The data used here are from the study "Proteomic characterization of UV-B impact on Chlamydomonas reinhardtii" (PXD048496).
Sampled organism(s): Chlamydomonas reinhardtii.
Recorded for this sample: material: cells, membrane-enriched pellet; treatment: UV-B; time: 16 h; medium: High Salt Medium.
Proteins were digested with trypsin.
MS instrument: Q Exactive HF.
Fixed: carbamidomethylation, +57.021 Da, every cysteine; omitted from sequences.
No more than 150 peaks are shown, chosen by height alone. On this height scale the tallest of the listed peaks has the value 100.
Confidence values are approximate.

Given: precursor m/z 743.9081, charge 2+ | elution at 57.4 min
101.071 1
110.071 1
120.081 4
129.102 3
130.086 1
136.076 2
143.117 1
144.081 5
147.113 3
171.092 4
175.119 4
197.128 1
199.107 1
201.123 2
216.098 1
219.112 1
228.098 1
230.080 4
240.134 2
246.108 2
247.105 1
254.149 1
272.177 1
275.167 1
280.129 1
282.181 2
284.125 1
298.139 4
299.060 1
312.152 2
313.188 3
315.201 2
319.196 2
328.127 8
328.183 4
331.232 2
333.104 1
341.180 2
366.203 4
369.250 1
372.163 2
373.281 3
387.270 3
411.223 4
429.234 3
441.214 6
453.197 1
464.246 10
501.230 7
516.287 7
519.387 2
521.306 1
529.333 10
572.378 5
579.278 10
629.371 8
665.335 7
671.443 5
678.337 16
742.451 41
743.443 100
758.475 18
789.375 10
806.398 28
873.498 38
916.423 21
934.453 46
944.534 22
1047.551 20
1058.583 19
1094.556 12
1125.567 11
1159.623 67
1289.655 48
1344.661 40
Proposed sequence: VDITNADSVQALLK (prob. 0.99)
Modified residues: none | Formula: C64H111N17O23 | Mass error: -1.5 ppm | Backbone bonds with an ion: 9 of 13 | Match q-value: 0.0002 | Precursor neutral mass: 1485.802 Da | Order taken from the database: V1-I3, Q10-A11
Identified fragments: 1159.623 -> y11, 873.498 -> y8, 944.534 -> y9, 1058.583 -> y10, 758.475 -> y7, 572.378 -> y5, 671.443 -> y6, 328.183 -> b3, 411.223 -> b4-18, 429.234 -> b4, 373.281 -> y3, 129.102 -> y1-18, 313.188 -> internal-QAL, 147.113 -> y1, 130.086 -> y1-17, 101.071 -> imm. Q